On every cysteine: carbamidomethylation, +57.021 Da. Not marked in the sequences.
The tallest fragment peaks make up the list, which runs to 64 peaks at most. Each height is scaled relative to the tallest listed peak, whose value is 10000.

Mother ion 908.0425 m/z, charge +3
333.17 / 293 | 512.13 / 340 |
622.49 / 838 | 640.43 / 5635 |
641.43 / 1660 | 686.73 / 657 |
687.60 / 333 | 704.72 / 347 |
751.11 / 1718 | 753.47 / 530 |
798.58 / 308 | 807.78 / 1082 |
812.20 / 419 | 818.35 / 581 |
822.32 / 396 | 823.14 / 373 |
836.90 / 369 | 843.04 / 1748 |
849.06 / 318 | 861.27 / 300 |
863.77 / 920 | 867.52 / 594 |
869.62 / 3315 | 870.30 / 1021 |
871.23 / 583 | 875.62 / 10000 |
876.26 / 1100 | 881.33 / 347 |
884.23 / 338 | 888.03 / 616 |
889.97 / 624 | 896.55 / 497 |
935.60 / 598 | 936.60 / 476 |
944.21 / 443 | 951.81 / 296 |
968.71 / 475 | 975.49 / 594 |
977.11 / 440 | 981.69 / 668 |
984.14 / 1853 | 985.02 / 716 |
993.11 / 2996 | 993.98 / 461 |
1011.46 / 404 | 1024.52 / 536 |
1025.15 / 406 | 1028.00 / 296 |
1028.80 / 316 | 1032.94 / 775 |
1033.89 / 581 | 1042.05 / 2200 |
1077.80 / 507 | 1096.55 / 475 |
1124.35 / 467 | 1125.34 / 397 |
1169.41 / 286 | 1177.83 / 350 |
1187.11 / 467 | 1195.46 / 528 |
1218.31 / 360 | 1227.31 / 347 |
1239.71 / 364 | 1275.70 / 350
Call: TADS[Phospho]DGES[Phospho]GEIKFEDNNLPPLGEK
Conf.: likely, 80%
Alternative assignments: T[Phospho]ADSDGES[Phospho]GEIKFEDNNLPPLGEK (unlikely, 15%); T[Phospho]ADS[Phospho]DGESGEIKFEDNNLPPLGEK (unlikely, 5%)
Too few site-determining ions to place the modification firmly.
Interpreted peaks, taking the likeliest candidate:
ion	m/z
y(3)	333.17
y(6)	640.43
y(7)	753.47
y(8)	867.52
y(9)	981.69
y(10)	1096.55
y(13)²⁺	751.11
y(14)²⁺	807.78
y(17)²⁺	984.14
y(22)²⁺	1275.70
b(18)²⁺	1042.05
y(6)-H2O	622.49
b(10)-H3PO4	1011.46
b(11)-H3PO4	1124.35
b(15)-H3PO4²⁺	822.32
b(18)-H3PO4²⁺	993.11
b(23)-H3PO4²⁺	1239.71
precursor-H3PO4³⁺	875.62
y(6) M+1	641.43
b(11)-H3PO4 M+1	1125.34

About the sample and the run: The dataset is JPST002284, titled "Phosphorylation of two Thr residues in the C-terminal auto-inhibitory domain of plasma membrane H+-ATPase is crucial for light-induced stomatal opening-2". The sample was prepared from Arabidopsis thaliana. Sample details: material: guard cell protoplasts; extract: phosphopeptide enrichment (HAMMOC titania). Proteolysis was carried out with trypsin. MS/MS acquired on LTQ Orbitrap. Fragment m/z values are accurate only to about 0.5.